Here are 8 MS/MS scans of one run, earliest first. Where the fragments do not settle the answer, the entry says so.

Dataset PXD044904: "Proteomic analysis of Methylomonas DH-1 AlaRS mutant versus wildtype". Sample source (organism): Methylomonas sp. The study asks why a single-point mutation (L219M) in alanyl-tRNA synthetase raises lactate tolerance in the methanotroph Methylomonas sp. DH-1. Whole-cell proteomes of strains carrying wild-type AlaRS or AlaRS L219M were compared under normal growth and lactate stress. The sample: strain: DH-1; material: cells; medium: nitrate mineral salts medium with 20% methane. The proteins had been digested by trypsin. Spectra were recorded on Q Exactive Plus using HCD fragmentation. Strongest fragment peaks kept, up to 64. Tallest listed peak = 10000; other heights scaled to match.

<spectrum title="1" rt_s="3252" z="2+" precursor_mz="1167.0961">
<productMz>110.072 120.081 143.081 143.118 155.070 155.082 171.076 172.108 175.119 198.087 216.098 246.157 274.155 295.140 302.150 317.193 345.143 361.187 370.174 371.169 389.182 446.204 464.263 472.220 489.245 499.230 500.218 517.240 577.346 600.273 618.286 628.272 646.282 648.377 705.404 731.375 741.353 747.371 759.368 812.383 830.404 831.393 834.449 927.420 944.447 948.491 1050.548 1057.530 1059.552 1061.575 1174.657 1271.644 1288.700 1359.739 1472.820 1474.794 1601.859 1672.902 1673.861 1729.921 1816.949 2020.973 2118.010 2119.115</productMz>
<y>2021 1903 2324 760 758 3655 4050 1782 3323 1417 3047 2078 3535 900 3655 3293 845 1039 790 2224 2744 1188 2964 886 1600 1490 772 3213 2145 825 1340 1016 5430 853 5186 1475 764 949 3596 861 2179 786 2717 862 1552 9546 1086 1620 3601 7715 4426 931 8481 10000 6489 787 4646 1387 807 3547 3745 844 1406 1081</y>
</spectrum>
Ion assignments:
* 120.081 = immonium F
* 143.081 = int AA
* 155.082 = int PG
* 175.119 = y(1)
* 198.087 = b(2)-18
* 216.098 = b(2)
* 246.157 = y(2)
* 295.140 = b(3)-18
* 302.150 = int PGF
* 317.193 = y(3)
* 345.143 = int SGAE
* 370.174 = b(4)
* 389.182 = int PGFS
* 446.204 = int PGFSG
* 464.263 = y(4)
* 489.245 = a(5)
* 499.230 = b(5)-18
* 517.240 = b(5)
* 577.346 = y(5)
* 648.377 = y(6)
* 705.404 = y(7)
* 834.449 = y(8)
* 948.491 = y(9)
* 1050.548 = y(21)-18^2+
* 1059.552 = y(21)^2+
* 1061.575 = y(10)
* 1174.657 = y(11)
* 1288.700 = y(12)
* 1359.739 = y(13)
* 1472.820 = y(14)
* 1601.859 = y(15)
* 1672.902 = y(16)
* 1729.921 = y(17)
* 1816.949 = y(18)
Ranked matches:
#1 (+57.02)-GTPGFSGAELANLINEGALFAAR (60%)

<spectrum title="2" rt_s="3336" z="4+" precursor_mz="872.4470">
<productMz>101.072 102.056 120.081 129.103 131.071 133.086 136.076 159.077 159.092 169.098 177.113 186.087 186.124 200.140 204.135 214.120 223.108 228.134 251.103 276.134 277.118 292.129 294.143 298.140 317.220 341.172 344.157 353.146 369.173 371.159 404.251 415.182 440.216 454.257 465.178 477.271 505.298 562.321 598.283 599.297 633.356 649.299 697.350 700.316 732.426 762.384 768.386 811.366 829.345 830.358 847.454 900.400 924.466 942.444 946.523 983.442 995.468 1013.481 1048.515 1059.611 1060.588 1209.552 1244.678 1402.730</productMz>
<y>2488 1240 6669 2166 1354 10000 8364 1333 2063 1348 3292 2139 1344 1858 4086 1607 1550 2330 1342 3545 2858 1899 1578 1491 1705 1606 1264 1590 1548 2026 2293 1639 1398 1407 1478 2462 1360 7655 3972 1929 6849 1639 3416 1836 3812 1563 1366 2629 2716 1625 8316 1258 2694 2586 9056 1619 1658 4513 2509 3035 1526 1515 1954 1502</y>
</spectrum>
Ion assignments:
* 101.072 = immonium Q
* 102.056 = immonium E
* 120.081 = immonium F
* 129.103 = y(1)-18
* 159.077 = int SA
* 169.098 = int AP
* 186.087 = int GQ
* 186.124 = y(2)-18
* 200.140 = int LN-28
* 204.135 = y(2)
* 214.120 = int NV
* 228.134 = int LN
* 317.220 = y(3)
* 344.157 = int SAGQ
* 371.159 = int PGSE
* 404.251 = y(4)
* 415.182 = b(4)
* 505.298 = y(5)
* 562.321 = y(6)
* 598.283 = int PGSELN
* 633.356 = y(7)
* 700.316 = b(7)
* 732.426 = y(8)
* 847.454 = y(9)
* 942.444 = b(9)
* 946.523 = y(10)
* 995.468 = b(10)-18
* 1013.481 = b(10)
* 1059.611 = y(11)
* 1244.678 = y(13)
Ranked matches:
#1 LGEDEGVELAPGSELNVNLFSAGQIVDVAGTSIGK at M+1 (95%)

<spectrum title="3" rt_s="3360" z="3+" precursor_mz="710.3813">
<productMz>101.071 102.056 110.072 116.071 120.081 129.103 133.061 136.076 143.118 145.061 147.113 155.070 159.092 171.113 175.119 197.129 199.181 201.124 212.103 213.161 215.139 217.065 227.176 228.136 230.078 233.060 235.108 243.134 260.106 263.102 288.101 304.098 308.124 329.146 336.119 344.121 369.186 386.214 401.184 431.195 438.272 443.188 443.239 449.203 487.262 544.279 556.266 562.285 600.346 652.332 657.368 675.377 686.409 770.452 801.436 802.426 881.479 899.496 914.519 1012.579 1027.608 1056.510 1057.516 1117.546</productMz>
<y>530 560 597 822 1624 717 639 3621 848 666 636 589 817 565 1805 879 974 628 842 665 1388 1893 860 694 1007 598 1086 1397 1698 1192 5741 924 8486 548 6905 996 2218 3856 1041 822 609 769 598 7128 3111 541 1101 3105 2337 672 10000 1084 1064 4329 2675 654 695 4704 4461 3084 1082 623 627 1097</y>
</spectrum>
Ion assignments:
* 102.056 = immonium E
* 136.076 = immonium Y
* 143.118 = int LG-28
* 145.061 = a(1)
* 171.113 = int LG
* 175.119 = y(1)
* 197.129 = int LT-18
* 199.181 = int LL-28
* 212.103 = int PN
* 213.161 = int VI
* 215.139 = int LT
* 227.176 = int LL
* 228.136 = int LN
* 230.078 = int ND
* 243.134 = int IE
* 308.124 = a(2)
* 329.146 = int DNV
* 336.119 = b(2)
* 344.121 = int NDN
* 369.186 = y(3)-17
* 386.214 = y(3)
* 431.195 = b(3)-18
* 443.188 = int NDNV
* 449.203 = b(3)
* 487.262 = y(4)
* 544.279 = b(4)-18
* 562.285 = b(4)
* 600.346 = y(5)
* 657.368 = y(6)
* 675.377 = b(5)
* 770.452 = y(7)
* 881.479 = y(8)-18
* 899.496 = y(8)
* 1012.579 = y(9)
* 1117.546 = b(9)
Ranked matches:
#1 (+57.02)-DYLLLNDNVIELGLTPNR (65%)
#2 D(+57.02)YLLLNDNVIELGLTPNR (5%)

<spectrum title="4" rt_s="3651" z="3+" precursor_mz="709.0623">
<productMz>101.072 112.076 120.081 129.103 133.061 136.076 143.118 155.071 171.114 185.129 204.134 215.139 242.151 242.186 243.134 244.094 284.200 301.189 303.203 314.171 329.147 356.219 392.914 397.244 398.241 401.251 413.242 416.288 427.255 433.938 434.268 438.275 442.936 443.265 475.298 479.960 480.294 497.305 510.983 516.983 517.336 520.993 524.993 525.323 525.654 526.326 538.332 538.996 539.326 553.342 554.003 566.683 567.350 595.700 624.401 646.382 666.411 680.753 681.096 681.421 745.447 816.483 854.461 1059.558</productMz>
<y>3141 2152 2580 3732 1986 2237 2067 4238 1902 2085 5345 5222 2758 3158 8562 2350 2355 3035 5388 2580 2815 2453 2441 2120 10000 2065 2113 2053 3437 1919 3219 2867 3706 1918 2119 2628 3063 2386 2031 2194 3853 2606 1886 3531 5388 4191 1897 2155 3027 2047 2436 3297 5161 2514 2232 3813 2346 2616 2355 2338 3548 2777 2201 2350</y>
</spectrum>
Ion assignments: no assignments
Ranked matches: unidentified

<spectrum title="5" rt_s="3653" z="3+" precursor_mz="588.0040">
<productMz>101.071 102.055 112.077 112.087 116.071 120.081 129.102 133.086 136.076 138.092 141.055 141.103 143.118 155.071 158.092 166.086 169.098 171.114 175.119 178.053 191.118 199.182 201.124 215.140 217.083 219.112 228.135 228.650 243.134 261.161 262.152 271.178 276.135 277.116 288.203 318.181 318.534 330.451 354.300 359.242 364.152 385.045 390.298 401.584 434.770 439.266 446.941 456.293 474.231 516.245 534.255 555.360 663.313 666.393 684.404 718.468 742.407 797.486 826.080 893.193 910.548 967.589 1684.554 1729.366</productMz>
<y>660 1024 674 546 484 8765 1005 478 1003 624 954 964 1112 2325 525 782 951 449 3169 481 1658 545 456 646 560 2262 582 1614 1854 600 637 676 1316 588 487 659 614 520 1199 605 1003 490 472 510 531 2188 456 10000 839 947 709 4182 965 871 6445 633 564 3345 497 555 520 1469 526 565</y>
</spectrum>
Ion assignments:
* 102.055 = immonium E
* 112.087 = immonium R-17
* 120.081 = immonium F
* 141.103 = int PA-28
* 143.118 = int AV-28
* 158.092 = y(1)-17
* 169.098 = int PA
* 171.114 = int AV
* 175.119 = y(1)
* 191.118 = a(2)
* 215.140 = int LE-28
* 217.083 = int SE
* 219.112 = b(2)
* 228.650 = y(4)^2+
* 243.134 = int LE
* 261.161 = int FL
* 271.178 = y(2)-17
* 277.116 = int EF
* 288.203 = y(2)
* 318.181 = b(3)
* 359.242 = y(3)
* 364.152 = int SEF
* 439.266 = y(4)-17
* 456.293 = y(4)
* 516.245 = b(5)-18
* 534.255 = b(5)
* 555.360 = y(5)
* 663.313 = b(6)-18
* 666.393 = y(6)-18
* 684.404 = y(6)
* 797.486 = y(7)
* 967.589 = y(9)
Ranked matches:
#1 FAVSEFLGLLEVPALR at M+1 (99%)

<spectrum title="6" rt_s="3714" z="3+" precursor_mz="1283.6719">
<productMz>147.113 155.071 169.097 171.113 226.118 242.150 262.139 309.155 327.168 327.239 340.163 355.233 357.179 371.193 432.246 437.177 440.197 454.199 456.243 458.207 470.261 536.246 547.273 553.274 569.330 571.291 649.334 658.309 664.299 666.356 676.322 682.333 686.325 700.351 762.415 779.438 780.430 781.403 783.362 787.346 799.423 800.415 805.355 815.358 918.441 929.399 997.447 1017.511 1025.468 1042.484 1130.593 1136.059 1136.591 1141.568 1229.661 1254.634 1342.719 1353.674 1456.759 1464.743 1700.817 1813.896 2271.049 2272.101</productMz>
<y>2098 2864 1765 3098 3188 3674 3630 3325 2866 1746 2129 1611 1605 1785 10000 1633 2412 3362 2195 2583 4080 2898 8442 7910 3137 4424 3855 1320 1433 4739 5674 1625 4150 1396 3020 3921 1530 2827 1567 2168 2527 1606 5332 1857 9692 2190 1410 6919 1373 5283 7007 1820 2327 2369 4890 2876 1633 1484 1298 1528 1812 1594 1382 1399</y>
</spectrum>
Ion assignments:
* 147.113 = y(1)
* 169.097 = int PA
* 171.113 = b(2)
* 226.118 = int PAG
* 242.150 = b(3)
* 262.139 = y(2)
* 327.168 = int PAGT
* 327.239 = a(4)
* 340.163 = int PAGN
* 355.233 = b(4)
* 357.179 = int ENL
* 371.193 = int AAID
* 432.246 = y(4)
* 456.243 = int ENLV
* 458.207 = int PAGTM
* 470.261 = b(5)
* 547.273 = y(5)
* 553.274 = int PAGNNV
* 569.330 = b(6)
* 571.291 = int PAGTMI
* 658.309 = y(6)-18
* 676.322 = y(6)
* 781.403 = b(8)-18
* 787.346 = y(7)-18
* 799.423 = b(8)
* 805.355 = y(7)
* 918.441 = y(8)
* 1017.511 = y(9)
* 1130.593 = y(10)
* 1229.661 = y(11)
Ranked matches:
#1 VAAIDVTEPAGNNVLIPAGTMIDENLVIVLEEN(+0.98)GIDK at M+1 (90%)

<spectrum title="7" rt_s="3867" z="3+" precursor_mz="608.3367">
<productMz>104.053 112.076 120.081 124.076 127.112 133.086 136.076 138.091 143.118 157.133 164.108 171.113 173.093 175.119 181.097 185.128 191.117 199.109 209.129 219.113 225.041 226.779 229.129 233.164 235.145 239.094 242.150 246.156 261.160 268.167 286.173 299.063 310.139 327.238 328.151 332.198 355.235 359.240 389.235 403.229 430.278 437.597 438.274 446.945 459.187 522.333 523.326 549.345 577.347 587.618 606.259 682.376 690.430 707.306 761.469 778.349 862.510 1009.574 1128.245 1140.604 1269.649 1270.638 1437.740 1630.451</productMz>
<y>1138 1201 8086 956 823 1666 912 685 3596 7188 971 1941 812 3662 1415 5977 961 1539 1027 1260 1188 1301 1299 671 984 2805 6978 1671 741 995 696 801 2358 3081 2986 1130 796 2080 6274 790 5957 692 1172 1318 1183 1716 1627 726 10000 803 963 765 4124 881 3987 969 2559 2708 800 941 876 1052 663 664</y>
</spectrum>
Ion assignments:
* 104.053 = immonium M
* 120.081 = immonium F
* 143.118 = int LG-28
* 157.133 = a(2)
* 171.113 = int LG
* 173.093 = int TA
* 175.119 = y(1)
* 181.097 = int PT-18
* 185.128 = b(2)
* 191.117 = int FA-28
* 199.109 = int PT
* 219.113 = int FA
* 229.129 = y(2)-17
* 233.164 = int IF-28
* 242.150 = b(3)
* 246.156 = y(2)
* 261.160 = int IF
* 268.167 = int GIP
* 286.173 = int TAI
* 310.139 = int PTE-18
* 327.238 = a(4)
* 328.151 = int PTE
* 332.198 = int AIF
* 355.235 = b(4)
* 359.240 = y(3)
* 430.278 = y(4)
* 577.347 = y(5)
* 606.259 = int PTEMF
* 682.376 = b(7)
* 690.430 = y(6)
* 707.306 = int PTEMFT
* 761.469 = y(7)
* 862.510 = y(8)
* 1009.574 = y(9)
* 1140.604 = y(10)
* 1269.649 = y(11)
Ranked matches:
#1 ALGIPTEMFTAIFALAR at M+1 (99%)

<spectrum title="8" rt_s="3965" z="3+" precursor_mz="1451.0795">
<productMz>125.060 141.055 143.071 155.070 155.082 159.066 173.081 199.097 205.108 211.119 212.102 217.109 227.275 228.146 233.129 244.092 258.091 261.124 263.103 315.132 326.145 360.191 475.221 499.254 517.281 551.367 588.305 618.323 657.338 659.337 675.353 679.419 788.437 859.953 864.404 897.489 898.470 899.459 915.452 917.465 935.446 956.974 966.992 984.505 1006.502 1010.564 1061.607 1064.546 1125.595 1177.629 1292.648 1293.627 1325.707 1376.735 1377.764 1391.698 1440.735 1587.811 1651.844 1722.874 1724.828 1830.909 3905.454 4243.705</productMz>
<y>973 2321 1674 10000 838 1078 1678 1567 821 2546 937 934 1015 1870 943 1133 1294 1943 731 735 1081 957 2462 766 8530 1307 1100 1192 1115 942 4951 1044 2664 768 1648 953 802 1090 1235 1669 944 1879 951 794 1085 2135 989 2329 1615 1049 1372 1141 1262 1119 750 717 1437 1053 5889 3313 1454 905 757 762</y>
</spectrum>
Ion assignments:
* 211.119 = b(2)-17
* 228.146 = b(2)
* 233.129 = int PY-28
* 244.092 = int DQ
* 258.091 = int PC(+57.02)
* 261.124 = int PY
* 263.103 = int DF
* 360.191 = int PYV
* 517.281 = y(4)
* 551.367 = b(5)
* 618.323 = y(5)
* 657.338 = y(6)-18
* 675.353 = y(6)
* 679.419 = b(6)
* 788.437 = y(7)
* 897.489 = b(8)
* 899.459 = y(8)-18
* 915.452 = b(16)^2+
* 917.465 = y(8)
* 956.974 = b(17)-18^2+
* 966.992 = y(17)-17^2+
* 1006.502 = b(18)-18^2+
* 1010.564 = b(9)
* 1061.607 = b(10)-64
* 1064.546 = y(9)
* 1125.595 = b(10)
* 1177.629 = y(10)
* 1292.648 = y(11)
* 1325.707 = b(12)
* 1391.698 = y(12)
* 1440.735 = b(13)
* 1587.811 = b(14)
* 1651.844 = y(14)
* 1722.874 = y(15)
Ranked matches:
#1 ARPLIQM(+15.99)ALDSLDFNQTVALADQVAPYVDIFEIGTPC(+57.02)IK at M+2 (95%)